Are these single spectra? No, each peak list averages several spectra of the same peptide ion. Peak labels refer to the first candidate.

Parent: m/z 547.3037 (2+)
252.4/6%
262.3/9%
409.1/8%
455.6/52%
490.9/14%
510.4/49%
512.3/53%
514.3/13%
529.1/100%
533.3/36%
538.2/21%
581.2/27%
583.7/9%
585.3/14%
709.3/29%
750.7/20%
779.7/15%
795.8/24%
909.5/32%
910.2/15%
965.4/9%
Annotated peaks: 262.3: y2, 409.1: y3, 455.6: y8++, 490.9: y9++, 510.4: y4, 538.2: prec-H2O++, 581.2: y5, 709.3: y6, 909.5: y8
Peptide: LAISQATFSR [99%]
Mods: none
Formula: C48H80N14O15
Theoretical neutral mass: 1092.5928 Da
Order taken from the database: I3-S4, S9-R10

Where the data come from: This sample is of Escherichia coli origin. Fragmentation = CID. The fragment scans are low resolution (about ±0.5 m/z).